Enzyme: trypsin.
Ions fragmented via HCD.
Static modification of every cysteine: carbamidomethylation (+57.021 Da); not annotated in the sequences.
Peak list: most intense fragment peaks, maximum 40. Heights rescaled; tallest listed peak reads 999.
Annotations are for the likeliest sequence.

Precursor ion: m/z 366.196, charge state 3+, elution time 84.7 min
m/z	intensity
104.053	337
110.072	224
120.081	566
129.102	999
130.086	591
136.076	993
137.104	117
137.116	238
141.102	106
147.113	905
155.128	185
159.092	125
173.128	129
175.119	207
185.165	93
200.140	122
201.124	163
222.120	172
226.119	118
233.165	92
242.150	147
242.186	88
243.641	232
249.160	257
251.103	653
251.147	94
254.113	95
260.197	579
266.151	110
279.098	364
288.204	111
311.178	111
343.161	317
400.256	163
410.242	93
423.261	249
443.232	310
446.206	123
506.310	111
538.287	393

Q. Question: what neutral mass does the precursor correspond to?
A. (m/z − 1.00728) × 3 = 1095.566 Da.

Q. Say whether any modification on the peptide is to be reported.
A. None.

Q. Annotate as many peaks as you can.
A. 104.053 [imm M]; 129.102 [y1-H2O]; 130.086 [y1-NH3]; 136.076 [imm Y]; 147.113 [y1]; 242.186 [y2-H2O]; 260.197 [y2]; 423.261 [y3]; 446.206 [b4]; 538.287 [y4]

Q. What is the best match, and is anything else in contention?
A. MKDALDYLK
Conf.: 99%
Runners-up: none in contention

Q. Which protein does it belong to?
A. Antiviral innate immune response receptor RIG-I (RIGI, O95786), residues 560 to 568.

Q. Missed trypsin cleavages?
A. 1 altogether: after K2.

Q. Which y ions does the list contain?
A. y1, y2, y3 and y4.

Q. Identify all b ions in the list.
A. b4.